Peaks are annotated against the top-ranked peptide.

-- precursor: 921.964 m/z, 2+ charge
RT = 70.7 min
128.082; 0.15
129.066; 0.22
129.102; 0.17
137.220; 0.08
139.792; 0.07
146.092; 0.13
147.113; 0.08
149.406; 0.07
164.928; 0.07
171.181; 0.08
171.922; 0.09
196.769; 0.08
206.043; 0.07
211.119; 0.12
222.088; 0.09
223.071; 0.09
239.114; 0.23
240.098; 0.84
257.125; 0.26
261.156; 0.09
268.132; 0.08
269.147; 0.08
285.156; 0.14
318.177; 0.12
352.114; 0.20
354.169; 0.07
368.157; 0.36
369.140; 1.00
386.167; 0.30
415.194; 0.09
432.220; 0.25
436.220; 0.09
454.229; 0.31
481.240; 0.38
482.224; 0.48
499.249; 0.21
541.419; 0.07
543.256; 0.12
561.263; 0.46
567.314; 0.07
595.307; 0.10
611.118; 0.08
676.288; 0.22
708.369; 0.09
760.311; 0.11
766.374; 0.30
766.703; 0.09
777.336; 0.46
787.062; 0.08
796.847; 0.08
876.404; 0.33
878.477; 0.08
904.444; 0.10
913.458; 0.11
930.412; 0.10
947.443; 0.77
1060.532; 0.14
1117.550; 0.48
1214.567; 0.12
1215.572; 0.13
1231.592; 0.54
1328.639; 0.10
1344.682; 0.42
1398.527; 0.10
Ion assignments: 369.140 b3-NH3, 240.098 b2-NH3, 947.443 y9, 1231.592 y12, 1117.550 y11, 482.224 b4-NH3, 777.336 y7, 561.263 y5, 1344.682 y13, 481.240 b4-H2O, 368.157 b3-H2O, 876.404 y8, 386.167 b3, 766.374 b7-NH3, 257.125 b2, 432.220 y4, 239.114 b2-H2O, 676.288 y6, 499.249 b4, 129.102 y1-H2O, 1060.532 y10, 285.156 int. LNG, 1215.572 y12-NH3 isotope, 1214.567 y12-NH3, 318.177 y3, 543.256 y5-H2O, 913.458 prec-NH3^2+, 760.311 y7-NH3, 595.307 b5-NH3, 930.412 y9-NH3, 261.156 y2, 415.194 y4-NH3, 708.369 b6-H2O, 147.113 y1, 878.477 b8-H2O
Top hit: QQEILNGIAVTDENGNK
Confidence: 0.99
PTMs: none; Bonds covered: 15 of 16; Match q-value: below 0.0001; Taxon: Dicentrarchus labrax; Residues whose order the peaks leave open: none

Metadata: Biological source: Dicentrarchus labrax. Sample details: material: liver; time: 85 days of feeding. Proteolysis: trypsin. The peptides were measured on Q Exactive.